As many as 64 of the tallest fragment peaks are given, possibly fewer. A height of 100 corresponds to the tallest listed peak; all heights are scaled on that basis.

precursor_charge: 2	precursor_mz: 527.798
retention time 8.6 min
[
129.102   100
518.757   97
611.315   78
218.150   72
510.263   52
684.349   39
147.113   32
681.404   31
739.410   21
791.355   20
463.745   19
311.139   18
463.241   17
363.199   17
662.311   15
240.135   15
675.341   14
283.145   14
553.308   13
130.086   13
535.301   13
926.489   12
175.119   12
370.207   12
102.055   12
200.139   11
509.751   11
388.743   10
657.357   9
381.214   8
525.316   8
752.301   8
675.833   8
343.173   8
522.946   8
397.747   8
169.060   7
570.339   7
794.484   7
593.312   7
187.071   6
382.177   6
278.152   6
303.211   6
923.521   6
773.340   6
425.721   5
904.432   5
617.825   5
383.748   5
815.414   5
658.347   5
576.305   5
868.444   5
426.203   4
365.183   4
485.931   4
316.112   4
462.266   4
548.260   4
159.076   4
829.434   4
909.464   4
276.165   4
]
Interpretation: KPATPGLENK
Match probability: 90%
Modified residues: none
Theoretical neutral mass: 1053.5819 Da
Matched intensity: 21%
Bond coverage: 4 of 9
Precursor neutral mass: 1053.581 Da
Order not shown by the fragments: A3-T4, P5-N9
Assigned peaks:
[
129.102   100 [y1-18]
518.757   97 [unassigned]
611.315   78 [unassigned]
218.150   72 [unassigned]
510.263   52 [unassigned]
684.349   39 [unassigned]
147.113   32 [y1]
681.404   31 [unassigned]
739.410   21 [unassigned]
791.355   20 [unassigned]
463.745   19 [y9^2]
311.139   18 [unassigned]
463.241   17 [unassigned]
363.199   17 [unassigned]
662.311   15 [unassigned]
240.135   15 [unassigned]
675.341   14 [unassigned]
283.145   14 [unassigned]
553.308   13 [unassigned]
130.086   13 [y1-17]
535.301   13 [unassigned]
926.489   12 [y9]
175.119   12 [unassigned]
370.207   12 [unassigned]
102.055   12 [imm(E)]
200.139   11 [unassigned]
509.751   11 [unassigned]
388.743   10 [unassigned]
657.357   9 [y6]
381.214   8 [b4-17]
525.316   8 [unassigned]
752.301   8 [unassigned]
675.833   8 [unassigned]
343.173   8 [unassigned]
522.946   8 [unassigned]
397.747   8 [unassigned]
169.060   7 [unassigned]
570.339   7 [unassigned]
794.484   7 [unassigned]
593.312   7 [unassigned]
187.071   6 [unassigned]
382.177   6 [unassigned]
278.152   6 [unassigned]
303.211   6 [unassigned]
923.521   6 [unassigned]
773.340   6 [unassigned]
425.721   5 [unassigned]
904.432   5 [unassigned]
617.825   5 [unassigned]
383.748   5 [unassigned]
815.414   5 [unassigned]
658.347   5 [unassigned]
576.305   5 [unassigned]
868.444   5 [unassigned]
426.203   4 [unassigned]
365.183   4 [unassigned]
485.931   4 [unassigned]
316.112   4 [unassigned]
462.266   4 [unassigned]
548.260   4 [unassigned]
159.076   4 [unassigned]
829.434   4 [y8]
909.464   4 [y9-17]
276.165   4 [unassigned]
]
Further peaks fit a co-eluting peptide: EGEKTFSTR (2+, m/z 527.76): y1 175.119, b2 187.071, y2 276.165, b3 316.112, y3 363.199, y4 510.263, y5 611.315, y6 739.410, y7 868.444

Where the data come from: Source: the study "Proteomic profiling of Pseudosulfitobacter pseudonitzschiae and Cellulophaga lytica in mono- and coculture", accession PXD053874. Species in the dataset: Cellulophaga lytica and Pseudosulfitobacter pseudonitzschiae. Sample details: material: cells from agar colonies; medium: RMAR agar (1.2% agar). Enzyme: trypsin. Run on Orbitrap Exploris 480, fragmented with HCD.